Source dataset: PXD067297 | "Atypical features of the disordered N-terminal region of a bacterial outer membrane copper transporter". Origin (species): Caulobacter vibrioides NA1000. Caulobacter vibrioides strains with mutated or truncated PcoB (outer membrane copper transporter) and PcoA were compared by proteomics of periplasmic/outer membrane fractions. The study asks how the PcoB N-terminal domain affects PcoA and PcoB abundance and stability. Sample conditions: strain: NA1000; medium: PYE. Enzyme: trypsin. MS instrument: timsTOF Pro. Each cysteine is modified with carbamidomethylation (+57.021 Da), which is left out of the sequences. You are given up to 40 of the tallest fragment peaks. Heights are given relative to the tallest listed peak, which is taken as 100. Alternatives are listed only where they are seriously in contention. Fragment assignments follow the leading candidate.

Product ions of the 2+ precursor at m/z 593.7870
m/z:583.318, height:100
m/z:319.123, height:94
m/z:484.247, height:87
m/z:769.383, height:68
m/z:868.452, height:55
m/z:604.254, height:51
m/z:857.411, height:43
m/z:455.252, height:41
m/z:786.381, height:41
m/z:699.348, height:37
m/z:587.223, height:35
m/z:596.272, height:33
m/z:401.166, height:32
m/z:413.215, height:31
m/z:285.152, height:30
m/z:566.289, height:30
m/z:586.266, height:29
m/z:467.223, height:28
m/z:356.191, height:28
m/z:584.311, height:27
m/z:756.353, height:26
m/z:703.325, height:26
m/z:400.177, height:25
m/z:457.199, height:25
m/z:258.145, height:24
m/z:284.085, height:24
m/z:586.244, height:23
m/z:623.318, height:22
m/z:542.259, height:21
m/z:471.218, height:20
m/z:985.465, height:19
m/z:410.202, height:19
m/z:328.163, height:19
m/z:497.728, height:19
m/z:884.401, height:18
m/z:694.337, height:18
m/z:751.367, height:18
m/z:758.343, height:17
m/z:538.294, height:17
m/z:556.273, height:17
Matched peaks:
- y3 +NGE, 319.123
- y6 +DAV, 604.254
- y7 +V, 703.325
- b3 +GVQ, 285.152
- b4 +Q, 413.215
- b5 +A, 484.247
- b6 +V, 583.318
- b8 +DA, 769.383
- b9 +V, 868.452
- y4-H2O, 400.177
- y4-NH3, 401.166
- y5-H2O, 471.218
- y6-H2O, 586.244
- y6-NH3, 587.223
- y8-H2O, 756.353
- y9-H2O, 884.401
- b5-NH3, 467.223
- b6-NH3, 566.289
- b8-H2O, 751.367
- internal QQA, 328.163
- internal VQQ, 356.191
Peptide candidates:
1. GVQQAVDAVNGE - 99%
Calculated monoisotopic mass: 1185.5626 Da
Mass error: -2.6 ppm
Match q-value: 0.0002
Source protein: Enolase (eno, B8GW68)
Protein positions: 63-74
Precursor neutral mass: 1185.559 Da
Cleavage: one end was not made by the enzyme
Order not shown by the fragments: G1-Q3, D7-A8, N10-E12